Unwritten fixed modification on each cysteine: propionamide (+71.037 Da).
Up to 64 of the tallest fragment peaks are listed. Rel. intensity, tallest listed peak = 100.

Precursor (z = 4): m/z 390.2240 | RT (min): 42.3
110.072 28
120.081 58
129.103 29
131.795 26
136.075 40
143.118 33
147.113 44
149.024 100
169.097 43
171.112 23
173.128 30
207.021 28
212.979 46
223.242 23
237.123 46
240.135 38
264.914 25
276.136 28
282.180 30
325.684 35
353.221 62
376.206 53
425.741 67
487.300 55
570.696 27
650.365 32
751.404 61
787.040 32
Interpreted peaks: 487.300 y4, 650.365 y5 +Y, 325.684 y5(2+), 751.404 y6 +T, 376.206 y6(2+), 425.741 y7(2+) +V, 169.097 b2 +AP, 240.135 b3 +A, 353.221 b4 +L, 143.118 internal AV-CO, 171.112 internal AV, 282.180 internal PAL, 136.075 imm. Y
Best candidate: APALVNAAVTYSKPR
Match confidence: 99%
Mods: none
Molecular formula: C70H116N20O20
Calculated mass: 1556.8675 Da
Intensity explained: 50%
Neutral mass: 1556.867 Da
Stretches of unproven order: A1-P2, V5-A8, S12-R15

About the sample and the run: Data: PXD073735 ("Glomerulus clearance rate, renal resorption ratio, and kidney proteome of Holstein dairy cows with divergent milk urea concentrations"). Material from Bos taurus was analysed. Conditions of this sample: strain: German Holstein; material: kidney cortex and medulla; medium: total mixed ration, 15% crude protein. Protein cleavage by trypsin. Instrument of acquisition: Q Exactive HF.